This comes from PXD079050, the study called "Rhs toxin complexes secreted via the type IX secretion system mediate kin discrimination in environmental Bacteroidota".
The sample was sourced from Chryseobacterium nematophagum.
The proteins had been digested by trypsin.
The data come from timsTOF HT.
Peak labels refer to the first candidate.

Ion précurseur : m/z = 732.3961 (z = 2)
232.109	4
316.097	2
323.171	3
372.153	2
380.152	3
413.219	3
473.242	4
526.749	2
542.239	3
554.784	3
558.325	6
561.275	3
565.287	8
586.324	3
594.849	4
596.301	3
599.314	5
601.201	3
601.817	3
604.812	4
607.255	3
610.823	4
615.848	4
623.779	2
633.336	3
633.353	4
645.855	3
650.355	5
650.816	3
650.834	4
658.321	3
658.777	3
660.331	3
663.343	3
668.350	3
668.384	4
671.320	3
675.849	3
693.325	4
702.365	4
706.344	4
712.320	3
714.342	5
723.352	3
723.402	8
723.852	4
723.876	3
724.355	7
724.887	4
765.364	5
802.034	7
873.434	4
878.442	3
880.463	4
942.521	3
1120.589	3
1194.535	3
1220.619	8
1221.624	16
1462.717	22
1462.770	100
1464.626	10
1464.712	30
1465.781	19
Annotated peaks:
473.242 → b_5
558.325 → a_6
586.324 → b_6
601.817 → b_11-H2O^2
610.823 → b_11^2
633.336 → y_5-NH3
650.355 → y_5
650.816 → b_12-NH3^2
723.876 → p-NH3^2
765.364 → y_6
942.521 → b_9
1120.589 → y_9
1220.619 → b_11
1221.624 → y_10
Assignment: GGKTEIIDKYN(deam)PK
Certainty: leaning
Also possible: none